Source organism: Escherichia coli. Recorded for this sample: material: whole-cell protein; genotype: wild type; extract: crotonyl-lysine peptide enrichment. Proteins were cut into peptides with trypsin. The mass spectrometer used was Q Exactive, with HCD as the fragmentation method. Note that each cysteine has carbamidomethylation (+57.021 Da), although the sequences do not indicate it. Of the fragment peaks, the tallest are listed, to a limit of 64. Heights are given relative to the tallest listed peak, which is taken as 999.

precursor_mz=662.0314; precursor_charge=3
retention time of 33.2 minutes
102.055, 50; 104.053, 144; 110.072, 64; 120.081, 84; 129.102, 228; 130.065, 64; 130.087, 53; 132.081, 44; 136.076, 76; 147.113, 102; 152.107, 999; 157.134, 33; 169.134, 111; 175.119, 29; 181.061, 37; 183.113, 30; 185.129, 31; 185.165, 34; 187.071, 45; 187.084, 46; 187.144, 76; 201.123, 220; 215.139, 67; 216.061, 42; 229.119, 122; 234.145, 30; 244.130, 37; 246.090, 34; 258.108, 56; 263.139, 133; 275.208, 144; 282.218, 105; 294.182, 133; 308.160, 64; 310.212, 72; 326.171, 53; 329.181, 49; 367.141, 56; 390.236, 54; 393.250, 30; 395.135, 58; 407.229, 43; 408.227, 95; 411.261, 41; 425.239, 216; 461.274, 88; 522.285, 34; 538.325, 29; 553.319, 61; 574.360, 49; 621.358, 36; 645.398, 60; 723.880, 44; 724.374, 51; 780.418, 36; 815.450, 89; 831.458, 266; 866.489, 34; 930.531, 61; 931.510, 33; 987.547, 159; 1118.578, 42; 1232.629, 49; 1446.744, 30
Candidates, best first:
* VEK[+68.0262]ITLNMGVGEAIADKK, high, 99%
Modified residues: crotonylation on K3
Precursor error: +0.7 ppm
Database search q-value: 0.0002
Taxon: Escherichia coli
Observed mass: 1983.072 Da
Residues whose order the peaks leave open: V1-E2, T5-L6, G11-E12
Peak assignments:
102.055  imm(E)
104.053  imm(M)
129.102  y1-H2O
130.087  y1-NH3
147.113  y1
201.123  a2
229.119  b2
258.108  int. GEA
275.208  y2
329.181  int. TLN
390.236  y3
393.250  int. K[+68.0262]IT-H2O
407.229  b3-H2O
411.261  int. K[+68.0262]IT
425.239  b3
461.274  y4
538.325  b4
574.360  y5
621.358  b5-H2O
645.398  y6
723.880  y14++
780.418  y15++
831.458  y8
866.489  b7
930.531  y9
987.547  y10
1118.578  y11
1232.629  y12
1446.744  y14